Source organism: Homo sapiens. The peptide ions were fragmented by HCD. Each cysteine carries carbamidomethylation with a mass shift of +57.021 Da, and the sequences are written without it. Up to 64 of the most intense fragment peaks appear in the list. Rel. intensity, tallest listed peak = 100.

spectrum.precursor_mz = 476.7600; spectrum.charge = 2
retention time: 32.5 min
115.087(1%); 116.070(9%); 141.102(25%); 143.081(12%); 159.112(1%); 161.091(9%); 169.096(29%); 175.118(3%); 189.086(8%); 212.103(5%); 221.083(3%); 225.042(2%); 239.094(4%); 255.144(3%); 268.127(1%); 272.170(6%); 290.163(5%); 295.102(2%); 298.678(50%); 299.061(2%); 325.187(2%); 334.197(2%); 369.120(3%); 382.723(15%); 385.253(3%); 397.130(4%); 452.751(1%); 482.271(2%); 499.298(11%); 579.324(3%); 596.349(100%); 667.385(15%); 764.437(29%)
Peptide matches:
* STPAPNLPR (0.99)
Calculated mass: 951.5138 Da
Mass error: -8.7 ppm
Backbone bonds with an ion: 7 of 8
Source protein: Multivesicular body subunit 12B (MVB12B, Q9H7P6)
Location: 213-221
Protein's organism: Homo sapiens
Order not shown by the fragments: S1-T2
Identified fragments:
115.087(1%) = ?; 116.070(9%) = ?; 141.102(25%) = int. PA-CO; 143.081(12%) = ?; 159.112(1%) = ?; 161.091(9%) = a(2); 169.096(29%) = int. PA; 175.118(3%) = y(1); 189.086(8%) = b(2); 212.103(5%) = int. PN; 221.083(3%) = ?; 225.042(2%) = ?; 239.094(4%) = ?; 255.144(3%) = y(2)-NH3; 268.127(1%) = b(3)-H2O; 272.170(6%) = y(2); 290.163(5%) = y(5)-NH3++; 295.102(2%) = ?; 298.678(50%) = y(5)++; 299.061(2%) = ?; 325.187(2%) = int. PNL; 334.197(2%) = y(6)++; 369.120(3%) = ?; 382.723(15%) = y(7)++; 385.253(3%) = y(3); 397.130(4%) = ?; 452.751(1%) = ?; 482.271(2%) = y(4)-NH3; 499.298(11%) = y(4); 579.324(3%) = y(5)-NH3; 596.349(100%) = y(5); 667.385(15%) = y(6); 764.437(29%) = y(7)